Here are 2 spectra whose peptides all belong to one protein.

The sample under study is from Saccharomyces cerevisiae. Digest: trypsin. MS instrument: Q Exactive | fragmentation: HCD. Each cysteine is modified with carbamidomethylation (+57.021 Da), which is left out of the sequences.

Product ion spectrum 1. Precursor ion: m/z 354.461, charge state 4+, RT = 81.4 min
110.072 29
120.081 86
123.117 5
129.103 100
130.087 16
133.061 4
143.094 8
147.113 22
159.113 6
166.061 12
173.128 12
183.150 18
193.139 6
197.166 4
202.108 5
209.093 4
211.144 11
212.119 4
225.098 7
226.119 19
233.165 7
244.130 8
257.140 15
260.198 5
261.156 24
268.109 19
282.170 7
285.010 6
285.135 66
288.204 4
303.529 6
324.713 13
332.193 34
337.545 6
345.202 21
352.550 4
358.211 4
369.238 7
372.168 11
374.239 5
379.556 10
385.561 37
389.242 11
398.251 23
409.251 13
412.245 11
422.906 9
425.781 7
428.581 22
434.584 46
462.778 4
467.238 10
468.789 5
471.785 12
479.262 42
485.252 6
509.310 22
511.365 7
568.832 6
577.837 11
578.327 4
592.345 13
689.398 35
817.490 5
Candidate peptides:
1) LFHSIKPLFANK (confidence 0.99)
Fragment matches: 110.072 (immonium H) | 120.081 (immonium F) | 129.103 (y1-H2O) | 130.087 (y1-NH3) | 147.113 (y1) | 183.150 (internal PL-CO) | 211.144 (internal PL) | 225.098 (internal HS) | 233.165 (a2) | 244.130 (y2-NH3) | 257.140 (internal FH-CO) | 261.156 (b2) | 285.135 (internal FH) | 332.193 (y3) | 345.202 (y6++) | 358.211 (internal PLF) | 372.168 (internal FHS) | 385.561 (b10+++) | 409.251 (y7++) | 412.245 (b7++) | 434.584 (y11+++) | 467.238 (b4-H2O) | 468.789 (b8++) | 479.262 (y4) | 485.252 (b4) | 509.310 (y9++) | 568.832 (b10-H2O++) | 577.837 (b10++) | 592.345 (y5) | 689.398 (y6) | 817.490 (y7)

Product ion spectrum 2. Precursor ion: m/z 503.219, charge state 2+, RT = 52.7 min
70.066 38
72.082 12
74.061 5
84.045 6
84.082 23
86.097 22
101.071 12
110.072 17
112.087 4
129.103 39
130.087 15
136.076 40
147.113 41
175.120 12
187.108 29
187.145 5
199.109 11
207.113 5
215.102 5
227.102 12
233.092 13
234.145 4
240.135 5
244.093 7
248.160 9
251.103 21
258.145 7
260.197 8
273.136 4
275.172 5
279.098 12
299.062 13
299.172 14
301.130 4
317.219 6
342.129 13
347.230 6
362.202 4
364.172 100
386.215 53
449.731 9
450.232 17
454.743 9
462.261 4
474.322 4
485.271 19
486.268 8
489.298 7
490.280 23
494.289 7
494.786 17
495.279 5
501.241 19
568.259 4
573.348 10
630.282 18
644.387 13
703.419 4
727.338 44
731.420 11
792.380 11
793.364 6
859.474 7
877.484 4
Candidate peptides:
1) YDPEDPNR (confidence 0.98)
Fragment matches: 70.066 (immonium P) | 84.045 (immonium E-H2O) | 112.087 (immonium R-NH3) | 136.076 (immonium Y) | 175.120 (y1) | 251.103 (a2) | 279.098 (b2) | 342.129 (internal DPE) | 364.172 (y6++) | 386.215 (y3) | 501.241 (y4) | 630.282 (y5) | 727.338 (y6)

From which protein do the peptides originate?
Nucleolar GTP-binding protein 1 (NOG1, Q02892).

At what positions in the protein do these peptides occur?
LFHSIKPLFANK (270-281), YDPEDPNR (388-395).

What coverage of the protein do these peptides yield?
20 of the 647 residues, or 3%.